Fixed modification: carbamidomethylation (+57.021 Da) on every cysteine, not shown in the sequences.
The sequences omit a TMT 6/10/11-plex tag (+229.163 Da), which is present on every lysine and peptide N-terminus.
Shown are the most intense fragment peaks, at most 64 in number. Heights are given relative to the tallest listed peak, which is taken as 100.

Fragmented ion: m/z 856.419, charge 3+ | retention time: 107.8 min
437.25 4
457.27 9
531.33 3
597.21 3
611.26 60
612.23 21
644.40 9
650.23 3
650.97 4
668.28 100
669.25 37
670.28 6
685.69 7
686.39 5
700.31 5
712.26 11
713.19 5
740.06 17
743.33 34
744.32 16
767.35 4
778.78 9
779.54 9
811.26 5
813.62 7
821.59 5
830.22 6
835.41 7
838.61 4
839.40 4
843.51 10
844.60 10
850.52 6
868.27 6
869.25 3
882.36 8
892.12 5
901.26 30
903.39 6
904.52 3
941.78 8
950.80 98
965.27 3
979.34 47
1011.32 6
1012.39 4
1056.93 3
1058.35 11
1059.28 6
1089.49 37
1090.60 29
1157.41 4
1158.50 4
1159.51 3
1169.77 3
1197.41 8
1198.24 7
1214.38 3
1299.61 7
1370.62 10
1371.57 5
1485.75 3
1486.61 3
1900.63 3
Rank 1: DWLVCGEPLADAEDVGPGPQGR [99%]
Modified residues: only the fixed ones
Monoisotopic mass: 2566.2325 Da
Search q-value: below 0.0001
Taxon: Mus musculus
Neutral mass: 2566.235 Da
Peak labels: {"y4": 457.27, "y6": 611.26, "y7": 668.28, "y8": 767.35, "y9": 882.36, "y10": 1011.32, "y12": 1197.41, "y15^2": 740.06, "b2": 531.33, "b3": 644.40, "b5": 903.39, "b7": 1089.49, "b9": 1299.61, "b10": 1370.62, "b11": 1485.75, "b12^2": 778.78, "b13^2": 843.51, "b14^2": 901.26, "b15^2": 950.80, "b16^2": 979.34, "a8": 1158.50, "b4 or b11^2": 743.33, "b15-18^2 or b15-17^2": 941.78, "y6+i": 612.23, "y7+i": 669.25, "b5+i": 904.52, "y10+i": 1012.39, "b7+i": 1090.60, "y12+i": 1198.24, "b10+i": 1371.57, "b11+i": 1486.61}

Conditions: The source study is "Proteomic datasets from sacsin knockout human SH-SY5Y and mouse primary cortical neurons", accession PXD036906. Taxonomy: Mus musculus. Proteins were digested with trypsin. These are CID spectra. Fragment masses are of low resolution, good to about 0.5 m/z.